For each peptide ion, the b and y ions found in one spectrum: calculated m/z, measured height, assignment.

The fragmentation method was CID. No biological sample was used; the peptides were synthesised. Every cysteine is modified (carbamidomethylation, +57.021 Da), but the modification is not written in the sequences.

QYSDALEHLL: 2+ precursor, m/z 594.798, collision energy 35
245.186 8 y2 / 292.129 17 b2 / 382.245 50 y3 / 449.237 17 y8 2+ / 472.709 8 b8 2+ /
511.287 100 y4 / 529.251 42 b9 2+ / 624.372 83 y5 / 695.409 42 y6 / 810.436 17 y7 /
897.468 50 y8

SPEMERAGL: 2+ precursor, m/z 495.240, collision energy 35
185.092 4 b2 / 189.123 1 y2 / 314.135 6 b3 / 401.182 1 b7 2+ / 403.197 1 y7 2+ /
416.262 27 y4 / 429.692 100 b8 2+ / 445.175 3 b4 / 451.724 21 y8 2+ / 545.304 12 y5 /
574.218 1 b5 / 676.345 13 y6 / 730.319 3 b6 / 801.356 2 b7 / 805.387 10 y7 /
858.377 1 b8

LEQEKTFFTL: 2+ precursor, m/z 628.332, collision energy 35
233.150 48 y2 / 243.134 27 b2 / 371.193 14 b3 / 380.218 22 y3 / 438.727 4 b7 2+ /
443.239 1 y7 2+ / 500.235 33 b4 / 507.269 60 y8 2+ / 512.261 12 b8 2+ / 527.286 11 y4 /
562.785 100 b9 2+ / 571.790 17 y9 2+ / 628.334 2 y5 / 729.378 21 b6 / 756.429 24 y6 /
876.446 45 b7 / 885.472 31 y7 / 1013.530 58 y8 / 1023.515 96 b8 / 1124.562 15 b9 /
1142.573 1 y9